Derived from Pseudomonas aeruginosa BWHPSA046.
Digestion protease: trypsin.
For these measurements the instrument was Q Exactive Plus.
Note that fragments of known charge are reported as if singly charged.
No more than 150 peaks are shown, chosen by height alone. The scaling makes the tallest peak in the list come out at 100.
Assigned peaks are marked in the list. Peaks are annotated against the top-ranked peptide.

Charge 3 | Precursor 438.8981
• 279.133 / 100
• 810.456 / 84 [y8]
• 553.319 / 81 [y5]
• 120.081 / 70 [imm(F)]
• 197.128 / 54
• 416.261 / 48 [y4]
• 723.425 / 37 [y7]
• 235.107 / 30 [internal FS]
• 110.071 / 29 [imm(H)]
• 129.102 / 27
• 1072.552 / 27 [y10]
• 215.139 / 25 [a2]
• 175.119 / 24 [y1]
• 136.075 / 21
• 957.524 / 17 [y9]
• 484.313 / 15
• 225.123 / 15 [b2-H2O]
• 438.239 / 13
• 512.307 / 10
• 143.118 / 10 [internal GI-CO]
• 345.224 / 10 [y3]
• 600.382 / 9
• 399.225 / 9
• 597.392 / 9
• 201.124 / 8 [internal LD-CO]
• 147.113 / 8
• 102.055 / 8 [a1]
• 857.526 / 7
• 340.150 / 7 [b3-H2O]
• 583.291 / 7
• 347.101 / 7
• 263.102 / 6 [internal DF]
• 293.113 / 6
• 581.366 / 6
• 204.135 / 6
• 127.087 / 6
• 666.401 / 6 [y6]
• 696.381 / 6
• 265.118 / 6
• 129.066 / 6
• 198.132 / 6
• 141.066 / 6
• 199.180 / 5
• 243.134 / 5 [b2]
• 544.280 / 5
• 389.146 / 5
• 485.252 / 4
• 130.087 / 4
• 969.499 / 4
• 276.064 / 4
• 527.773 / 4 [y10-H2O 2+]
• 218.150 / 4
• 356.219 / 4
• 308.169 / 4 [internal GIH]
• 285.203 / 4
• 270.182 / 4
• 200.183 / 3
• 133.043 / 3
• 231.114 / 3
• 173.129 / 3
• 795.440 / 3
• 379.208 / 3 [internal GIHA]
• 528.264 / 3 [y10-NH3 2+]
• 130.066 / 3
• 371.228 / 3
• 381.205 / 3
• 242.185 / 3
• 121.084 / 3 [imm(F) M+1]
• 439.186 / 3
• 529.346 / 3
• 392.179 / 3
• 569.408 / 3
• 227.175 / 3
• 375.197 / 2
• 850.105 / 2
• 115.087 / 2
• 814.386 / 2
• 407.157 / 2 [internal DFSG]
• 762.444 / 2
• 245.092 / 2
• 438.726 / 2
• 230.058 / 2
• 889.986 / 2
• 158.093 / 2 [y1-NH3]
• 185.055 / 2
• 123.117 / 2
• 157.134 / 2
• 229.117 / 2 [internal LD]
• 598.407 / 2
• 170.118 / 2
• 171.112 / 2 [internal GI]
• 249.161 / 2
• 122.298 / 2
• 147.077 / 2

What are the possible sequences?
ELDFSGIHAAVR
Confidence in the match: 0.99

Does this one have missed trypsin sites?
No missed sites.

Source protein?
Patatin (CAZ10_22495, A0A072ZSB1), residues 131 to 142; number of other genes with the same peptide: 1.

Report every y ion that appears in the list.
y1, y3, y4, y5, y6, y7, y8, y9 and y10.

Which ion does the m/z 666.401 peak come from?
The peak at m/z 666.401 is assigned to y6, which represents the last 6 residues (IHAAVR), charge 1+.